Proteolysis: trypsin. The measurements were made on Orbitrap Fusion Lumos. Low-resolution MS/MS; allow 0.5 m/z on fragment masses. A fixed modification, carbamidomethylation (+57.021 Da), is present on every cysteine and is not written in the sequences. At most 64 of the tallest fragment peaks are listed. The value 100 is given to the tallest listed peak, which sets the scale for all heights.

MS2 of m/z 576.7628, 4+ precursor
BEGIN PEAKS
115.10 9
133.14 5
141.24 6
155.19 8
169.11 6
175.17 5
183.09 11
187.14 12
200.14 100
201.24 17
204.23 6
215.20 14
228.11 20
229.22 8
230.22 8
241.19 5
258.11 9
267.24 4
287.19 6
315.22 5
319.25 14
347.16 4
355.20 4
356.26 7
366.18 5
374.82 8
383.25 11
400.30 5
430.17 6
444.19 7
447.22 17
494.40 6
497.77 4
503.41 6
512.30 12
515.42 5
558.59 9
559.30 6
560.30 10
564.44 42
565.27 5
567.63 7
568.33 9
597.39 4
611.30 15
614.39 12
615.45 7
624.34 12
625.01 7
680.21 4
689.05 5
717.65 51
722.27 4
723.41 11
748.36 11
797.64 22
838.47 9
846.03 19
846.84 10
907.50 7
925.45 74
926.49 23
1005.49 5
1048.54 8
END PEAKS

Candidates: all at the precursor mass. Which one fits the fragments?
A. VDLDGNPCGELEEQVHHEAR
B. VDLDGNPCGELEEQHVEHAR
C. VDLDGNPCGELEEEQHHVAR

Candidate B. Totals of matched b and y ions: 15 for A, 18 for B and 13 for C.

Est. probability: 99%
Interpreted peaks: 175.17 y1, 187.14 a2, 215.20 b2, 228.11 y2-H2O, 366.18 y3-NH3, 374.82 y6^2+, 383.25 y3, 503.41 y8^2+, 512.30 y4, 564.44 y14^3+, 611.30 y5, 614.39 b6, 615.45 b6 M+1, 624.34 y10^2+, 689.05 y11^2+, 717.65 y12^2+, 748.36 y6, 797.64 y13^2+, 838.47 b15-H2O^2+, 846.03 y14^2+, 1005.49 y8